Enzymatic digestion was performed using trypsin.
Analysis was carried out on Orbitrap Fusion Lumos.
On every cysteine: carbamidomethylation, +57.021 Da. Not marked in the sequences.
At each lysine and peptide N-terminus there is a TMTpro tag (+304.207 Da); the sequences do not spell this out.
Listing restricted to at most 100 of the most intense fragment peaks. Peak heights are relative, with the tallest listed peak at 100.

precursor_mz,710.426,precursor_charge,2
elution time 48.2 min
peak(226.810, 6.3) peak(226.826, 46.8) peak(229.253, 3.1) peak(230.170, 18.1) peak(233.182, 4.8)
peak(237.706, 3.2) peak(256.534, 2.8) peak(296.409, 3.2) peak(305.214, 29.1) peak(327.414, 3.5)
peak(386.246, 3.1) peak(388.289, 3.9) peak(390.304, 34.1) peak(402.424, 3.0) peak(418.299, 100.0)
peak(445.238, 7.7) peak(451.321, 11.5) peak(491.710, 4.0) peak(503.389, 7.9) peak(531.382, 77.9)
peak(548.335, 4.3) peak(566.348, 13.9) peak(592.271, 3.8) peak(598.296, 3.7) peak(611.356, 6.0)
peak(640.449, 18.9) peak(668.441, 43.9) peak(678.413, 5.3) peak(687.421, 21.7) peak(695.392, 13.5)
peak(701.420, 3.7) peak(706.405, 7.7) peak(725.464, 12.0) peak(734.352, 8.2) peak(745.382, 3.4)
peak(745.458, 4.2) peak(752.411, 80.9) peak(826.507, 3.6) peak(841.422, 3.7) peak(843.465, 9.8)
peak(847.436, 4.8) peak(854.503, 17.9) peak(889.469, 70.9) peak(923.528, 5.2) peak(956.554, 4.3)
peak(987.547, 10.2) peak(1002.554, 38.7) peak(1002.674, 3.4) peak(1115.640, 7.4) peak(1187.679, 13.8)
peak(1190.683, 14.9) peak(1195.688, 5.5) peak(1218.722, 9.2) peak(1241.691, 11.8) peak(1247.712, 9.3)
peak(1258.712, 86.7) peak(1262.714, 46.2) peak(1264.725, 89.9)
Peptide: LLHGES(fo)K
Confidence in the match: good
Theoretical neutral mass: 1418.8379 Da; Bonds covered: 6 of 6; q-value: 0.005; Stretches of unproven order: none
Annotated peaks:
- 451.321: y1
- 566.348: y2
- 695.392: y3
- 752.411: y4
- 889.469: y5
- 445.238: y5++
- 1002.554: y6
- 418.299: b1
- 531.382: b2
- 668.441: b3
- 725.464: b4
- 854.503: b5
- 548.335: y2-H2O
- 390.304: a1
- 503.389: a2
- 640.449: a3
- 826.507: a5
- 701.420: precursor-H2O++
- 305.214: whole tag